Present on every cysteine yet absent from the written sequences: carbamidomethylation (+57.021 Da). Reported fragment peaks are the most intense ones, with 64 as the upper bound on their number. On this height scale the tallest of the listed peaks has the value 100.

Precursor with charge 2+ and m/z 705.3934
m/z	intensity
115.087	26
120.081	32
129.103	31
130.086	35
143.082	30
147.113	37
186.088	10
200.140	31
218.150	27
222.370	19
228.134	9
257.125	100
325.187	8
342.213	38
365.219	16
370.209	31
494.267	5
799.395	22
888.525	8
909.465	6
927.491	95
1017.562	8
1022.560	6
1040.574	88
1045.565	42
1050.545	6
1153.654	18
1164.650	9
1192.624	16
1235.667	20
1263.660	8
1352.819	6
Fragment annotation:
* 115.087 = a2+
* 120.081 = imm. F
* 129.103 = y1-H2O+
* 130.086 = y1-NH3+
* 143.082 = b2+
* 147.113 = y1+
* 186.088 = int. AN
* 200.140 = y2-H2O+
* 218.150 = y2+
* 228.134 = int. NI
* 257.125 = b3+
* 342.213 = a4+
* 365.219 = y3+
* 370.209 = b4+
* 927.491 = y8+
* 1022.560 = y9-H2O+
* 1040.574 = y9+
* 1045.565 = b10+
* 1153.654 = y10+
* 1192.624 = b11+
* 1263.660 = b12+
Ranked matches:
* AANIIGIQIEFAK with a sodium ion in place of a proton (+21.982 Da); the site is not settled [90%]
Neutral mass: 1408.772 Da

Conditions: The proteins underwent trypsin digestion. Fragmentation by HCD.